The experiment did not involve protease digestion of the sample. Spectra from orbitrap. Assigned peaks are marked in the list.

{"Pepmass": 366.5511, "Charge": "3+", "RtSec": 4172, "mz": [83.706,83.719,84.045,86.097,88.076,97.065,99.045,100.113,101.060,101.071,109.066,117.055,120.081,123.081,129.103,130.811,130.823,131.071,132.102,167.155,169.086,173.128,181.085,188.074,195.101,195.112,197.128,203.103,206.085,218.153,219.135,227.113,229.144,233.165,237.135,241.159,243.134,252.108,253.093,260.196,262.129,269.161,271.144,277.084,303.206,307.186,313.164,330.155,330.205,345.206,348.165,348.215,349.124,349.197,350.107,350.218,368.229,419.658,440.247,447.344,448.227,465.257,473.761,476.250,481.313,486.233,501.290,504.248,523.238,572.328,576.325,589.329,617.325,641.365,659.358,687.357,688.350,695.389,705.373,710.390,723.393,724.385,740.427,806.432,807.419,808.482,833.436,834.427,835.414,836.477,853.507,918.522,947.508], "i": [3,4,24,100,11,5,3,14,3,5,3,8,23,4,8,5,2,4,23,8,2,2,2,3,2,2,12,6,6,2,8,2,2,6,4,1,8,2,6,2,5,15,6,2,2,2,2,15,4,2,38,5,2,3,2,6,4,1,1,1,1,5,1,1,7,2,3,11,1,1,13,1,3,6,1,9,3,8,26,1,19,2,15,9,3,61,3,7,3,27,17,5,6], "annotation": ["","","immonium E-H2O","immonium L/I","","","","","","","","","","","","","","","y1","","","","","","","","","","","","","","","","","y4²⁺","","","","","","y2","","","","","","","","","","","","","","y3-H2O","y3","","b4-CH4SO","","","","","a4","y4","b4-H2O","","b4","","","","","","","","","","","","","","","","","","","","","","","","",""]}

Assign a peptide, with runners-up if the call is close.
* KVM(ox)ELLVHL (confidence 99%)

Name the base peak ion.
Peak at m/z 86.097, assigned immonium L/I: the immonium ion of leucine or isoleucine.

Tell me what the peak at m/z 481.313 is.
The ion y4 gives the peak at m/z 481.313; it corresponds to the last 4 residues (LVHL), charge 1+.